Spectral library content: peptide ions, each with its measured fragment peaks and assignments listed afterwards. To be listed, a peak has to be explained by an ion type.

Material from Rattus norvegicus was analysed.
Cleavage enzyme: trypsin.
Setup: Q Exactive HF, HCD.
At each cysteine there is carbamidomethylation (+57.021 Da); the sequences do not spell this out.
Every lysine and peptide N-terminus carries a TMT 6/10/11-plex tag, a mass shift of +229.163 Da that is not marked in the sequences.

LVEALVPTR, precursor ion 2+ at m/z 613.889
102.056 | 15 "imm E"
112.087 | 7 "imm R-NH3"
158.093 | 5 "y1-NH3"
175.119 | 53 "y1"
230.171 | 100 "tag ion"
259.140 | 5 "y2-NH3"
315.260 | 13 "a1"
343.255 | 29 "b1"
356.192 | 26 "y3-NH3"
373.219 | 11 "y3"
442.326 | 13 "b2"
472.296 | 5 "y4"
571.366 | 17 "b3"
585.373 | 6 "y5"
604.886 | 9 "precursor-H2O++"
642.407 | 17 "b4"
656.414 | 14 "y6"
755.489 | 31 "b5"
785.455 | 11 "y7"
854.560 | 22 "b6"
884.521 | 22 "y8"
Certainty: 99%